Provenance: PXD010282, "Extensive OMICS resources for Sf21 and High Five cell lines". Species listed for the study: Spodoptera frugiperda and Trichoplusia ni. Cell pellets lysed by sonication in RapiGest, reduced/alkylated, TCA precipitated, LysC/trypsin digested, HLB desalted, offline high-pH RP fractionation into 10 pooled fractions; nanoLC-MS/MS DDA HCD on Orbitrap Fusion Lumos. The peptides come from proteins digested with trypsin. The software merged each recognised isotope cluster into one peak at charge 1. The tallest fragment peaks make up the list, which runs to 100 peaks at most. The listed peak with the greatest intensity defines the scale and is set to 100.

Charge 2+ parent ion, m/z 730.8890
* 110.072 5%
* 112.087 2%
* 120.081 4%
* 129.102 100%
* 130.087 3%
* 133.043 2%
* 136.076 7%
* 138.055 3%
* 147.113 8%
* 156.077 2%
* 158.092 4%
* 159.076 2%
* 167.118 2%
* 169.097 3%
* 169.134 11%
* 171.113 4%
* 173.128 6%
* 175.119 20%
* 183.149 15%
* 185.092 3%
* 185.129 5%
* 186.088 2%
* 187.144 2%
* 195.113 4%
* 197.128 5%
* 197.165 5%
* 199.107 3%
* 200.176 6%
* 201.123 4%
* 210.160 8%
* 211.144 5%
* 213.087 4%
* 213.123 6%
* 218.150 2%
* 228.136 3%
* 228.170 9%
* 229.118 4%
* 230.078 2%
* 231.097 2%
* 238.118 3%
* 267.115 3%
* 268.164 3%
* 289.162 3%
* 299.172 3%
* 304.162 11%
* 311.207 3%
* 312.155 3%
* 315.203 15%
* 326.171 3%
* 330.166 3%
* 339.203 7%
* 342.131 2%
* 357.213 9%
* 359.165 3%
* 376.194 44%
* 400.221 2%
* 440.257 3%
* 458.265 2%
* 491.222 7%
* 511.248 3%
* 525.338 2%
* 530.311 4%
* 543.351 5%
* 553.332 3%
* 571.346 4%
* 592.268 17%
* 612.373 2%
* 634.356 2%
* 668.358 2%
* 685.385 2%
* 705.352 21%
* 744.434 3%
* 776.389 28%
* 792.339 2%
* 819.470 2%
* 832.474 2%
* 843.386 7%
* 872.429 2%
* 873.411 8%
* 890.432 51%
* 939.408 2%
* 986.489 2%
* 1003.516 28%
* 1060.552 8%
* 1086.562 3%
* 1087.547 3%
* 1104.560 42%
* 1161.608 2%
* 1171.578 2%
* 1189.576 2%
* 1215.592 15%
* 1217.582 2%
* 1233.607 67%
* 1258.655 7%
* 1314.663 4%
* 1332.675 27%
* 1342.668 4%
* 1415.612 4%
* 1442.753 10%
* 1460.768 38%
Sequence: KVETLNALTDSNR
Probability: 55%
Next best: KVETLNAITDSNR, probability 40%
Leucine and isoleucine cannot be told apart here.
Ions assigned (best match): 112.087 [Imm-R-NH3] | 158.092 [y1-NH3] | 175.119 [y1] | 185.129 [AL internal] | 186.088 [NA internal] | 200.176 [a2] | 201.123 [VE-CO internal] | 210.160 [b2-H2O] | 211.144 [b2-NH3] | 213.087 [ET-H2O internal] | 228.136 [LN internal] | 228.170 [b2] | 229.118 [VE internal] | 231.097 [ET internal] | 289.162 [y2] | 299.172 [LNA internal] | 312.155 [VET-H2O internal] | 330.166 [VET internal] | 339.203 [b3-H2O] | 357.213 [b3] | 359.165 [y3-NH3] | 376.194 [y3] | 400.221 [TLNA internal] | 458.265 [b4] | 491.222 [y4] | 543.351 [a5] | 553.332 [b5-H2O] | 571.346 [b5] | 592.268 [y5] | 668.358 [b6-NH3] | 685.385 [b6] | 705.352 [y6] | 776.389 [y7] | 872.429 [y8-H2O] | 873.411 [y8-NH3] | 890.432 [y8] | 986.489 [y9-NH3] | 1003.516 [y9] | 1086.562 [y10-H2O] | 1087.547 [y10-NH3] | 1104.560 [y10] | 1215.592 [y11-H2O] | 1233.607 [y11] | 1314.663 [y12-H2O] | 1332.675 [y12] | 1460.768 [prec]